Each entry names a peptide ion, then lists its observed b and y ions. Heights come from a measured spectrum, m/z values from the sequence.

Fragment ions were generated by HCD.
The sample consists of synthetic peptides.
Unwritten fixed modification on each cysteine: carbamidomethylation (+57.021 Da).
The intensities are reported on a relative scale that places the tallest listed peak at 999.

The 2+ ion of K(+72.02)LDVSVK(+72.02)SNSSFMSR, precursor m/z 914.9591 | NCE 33
175.119	176	y1
262.151	92	y2
314.207	306	b2
393.191	62	y3
429.234	740	b3
457.763	25	b7^2+
528.303	73	b4
540.260	54	y4
615.335	51	b5
627.292	90	y5
714.324	82	y6
828.367	115	y7
915.399	462	y8
1115.515	773	y9
1214.583	428	y10
1301.615	999	y11
1400.684	265	y12
1515.711	509	y13
1567.767	34	b13
1628.795	95	y14

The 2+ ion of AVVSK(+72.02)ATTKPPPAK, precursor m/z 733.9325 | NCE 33
147.113	55	y1
171.113	365	b2
270.181	144	b3
315.203	118	y3
357.213	60	b4
412.255	241	y4
455.771	15	y9^2+
509.308	999	y5
555.830	86	y10^2+
557.329	66	b5
599.346	261	y11^2+
628.366	44	b6
637.403	104	y6
648.880	218	y12^2+
729.414	12	b7
738.451	87	y7
830.462	25	b8
839.499	311	y8
910.536	517	y9
958.557	13	b9
1055.609	37	b10
1110.652	137	y10
1197.684	331	y11
1296.752	86	y12

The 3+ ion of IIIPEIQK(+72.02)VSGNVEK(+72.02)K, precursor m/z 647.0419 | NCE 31
147.113	275	y1
227.175	999	b2
340.259	120	b3
347.229	350	y2
373.706	2	y6^2+
417.222	36	y7^2+
437.312	4	b4
466.756	15	y8^2+
476.271	186	y3
566.355	84	b5
566.814	7	y9^2+
575.340	128	y4
597.361	3	b10^2+
630.843	2	y10^2+
679.439	29	b6
689.383	68	y5
746.404	190	y6
800.433	206	y13^2+
807.497	45	b7
833.436	724	y7
856.975	69	y14^2+
932.505	244	y8
1007.614	69	b8
1106.682	3	b9
1132.621	103	y9
1193.714	4	b10
1260.679	26	y10
1373.763	28	y11
1502.806	32	y12

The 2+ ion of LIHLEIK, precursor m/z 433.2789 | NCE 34
147.113	692	y1
227.175	94	b2
260.197	696	y2
320.195	999	y5^2+
364.234	642	b3
376.737	153	y6^2+
389.239	291	y3
477.318	127	b4
502.324	546	y4
606.361	259	b5
639.382	833	y5
752.466	166	y6

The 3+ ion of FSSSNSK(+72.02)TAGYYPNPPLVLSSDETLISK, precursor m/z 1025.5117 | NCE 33
147.113	158	y1
234.145	332	y2
347.229	232	y3
460.313	59	y4
561.361	78	y5
690.403	71	y6
749.922	999	y14^2+
892.462	94	y8
937.001	56	y17^2+
979.494	236	y9
1092.578	373	y10
1191.647	115	y11
1202.532	56	b11
1365.596	81	b12
1401.784	214	y13
1498.836	241	y14
1709.932	52	y16

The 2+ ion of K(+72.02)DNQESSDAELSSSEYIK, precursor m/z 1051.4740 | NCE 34
316.150	492	b2
423.260	520	y3
430.193	423	b3
558.252	721	b4
726.367	765	y6
813.399	999	y7
926.483	501	y8
1055.526	663	y9
1126.563	754	y10
1328.622	508	y12
1415.654	858	y13